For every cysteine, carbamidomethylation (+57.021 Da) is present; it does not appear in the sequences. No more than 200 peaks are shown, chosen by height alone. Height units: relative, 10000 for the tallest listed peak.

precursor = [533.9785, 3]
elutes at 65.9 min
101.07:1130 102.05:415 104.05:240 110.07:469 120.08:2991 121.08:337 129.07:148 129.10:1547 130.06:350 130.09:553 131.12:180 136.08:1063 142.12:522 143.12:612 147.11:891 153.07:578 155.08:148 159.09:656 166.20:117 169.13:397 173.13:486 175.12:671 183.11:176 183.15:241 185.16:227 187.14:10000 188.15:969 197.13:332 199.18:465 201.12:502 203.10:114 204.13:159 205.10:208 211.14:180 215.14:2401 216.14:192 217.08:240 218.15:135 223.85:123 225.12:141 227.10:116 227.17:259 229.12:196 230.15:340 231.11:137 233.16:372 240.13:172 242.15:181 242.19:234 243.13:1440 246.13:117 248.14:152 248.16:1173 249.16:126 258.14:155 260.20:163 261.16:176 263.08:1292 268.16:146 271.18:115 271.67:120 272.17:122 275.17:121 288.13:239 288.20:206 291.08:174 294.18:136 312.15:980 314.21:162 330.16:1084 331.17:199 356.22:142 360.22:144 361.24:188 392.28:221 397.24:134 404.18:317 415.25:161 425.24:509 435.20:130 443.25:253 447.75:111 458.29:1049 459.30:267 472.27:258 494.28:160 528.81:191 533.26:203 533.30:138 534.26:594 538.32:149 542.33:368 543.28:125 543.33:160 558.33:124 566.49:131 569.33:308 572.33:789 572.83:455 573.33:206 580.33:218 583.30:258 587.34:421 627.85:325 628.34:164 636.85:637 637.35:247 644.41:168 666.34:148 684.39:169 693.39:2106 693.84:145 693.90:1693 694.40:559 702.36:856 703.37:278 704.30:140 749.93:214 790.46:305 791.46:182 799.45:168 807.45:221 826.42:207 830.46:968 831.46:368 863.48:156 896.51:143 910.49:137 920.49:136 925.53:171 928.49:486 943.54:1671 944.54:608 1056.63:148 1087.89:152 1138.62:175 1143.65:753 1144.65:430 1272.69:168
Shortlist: {"TILESILKDEPLTK": "firm"}
Precursor error: +0.4 ppm; Intensity explained: 64%; Cleavages seen: 13 of 13; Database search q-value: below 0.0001; Source protein: PX domain-containing protein kinase-like protein (LOC116297230, A0A6P8I0M8); Observed mass: 1598.914 Da; Order not shown by the fragments: none
Peak annotations:
- 147.11: y1
- 248.16: y2
- 361.24: y3
- 458.29: y4
- 587.34: y5
- 702.36: y6
- 830.46: y7
- 943.54: y8
- 472.27: y8^2+
- 1056.63: y9
- 528.81: y9^2+
- 1143.65: y10
- 572.33: y10^2+
- 1272.69: y11
- 636.85: y11^2+
- 693.39: y12^2+
- 749.93: y13^2+
- 215.14: b2
- 129.10: y1-H2O
- 130.09: y1-NH3
- 230.15: y2-H2O
- 569.33: y5-H2O
- 925.53: y8-H2O
- 627.85: y11-H2O^2+
- 684.39: y12-H2O^2+
- 197.13: b2-H2O
- 187.14: a2
- 173.13: internal SI-CO
- 183.11: internal SI-H2O
- 183.15: internal PL-CO
- 199.18: internal IL-CO
- 201.12: internal SI
- 211.14: internal PL
- 217.08: internal ES
- 225.12: internal LE-H2O
- 227.10: internal EP
- 227.17: internal IL
- 242.19: internal LK
- 243.13: internal LE
- 312.15: internal LES-H2O
- 314.21: internal SIL
- 330.16: internal LES
- 356.22: internal ILE
- 443.25: internal ILES
- 102.05: imm E
- 188.15: a2 iso1
- 216.14: b2 iso1
- 331.17: internal LES iso1
- 459.30: y4 iso1
- 572.83: y10^2+ iso1
- 573.33: y10^2+ iso2
- 628.34: y11-H2O^2+ iso1
- 637.35: y11^2+ iso1
- 693.90: y12^2+ iso1
- 694.40: y12^2+ iso2
- 703.37: y6 iso1
- 831.46: y7 iso1
- 944.54: y8 iso1
- 1144.65: y10 iso1

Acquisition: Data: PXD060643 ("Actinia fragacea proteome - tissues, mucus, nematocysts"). The sample was sourced from Actinia fragacea. Recorded for this sample: material: nematocysts; extract: SDT buffer protein extract, trypsin digest. Proteolytic enzyme: trypsin. The measurements were made on Q Exactive HF.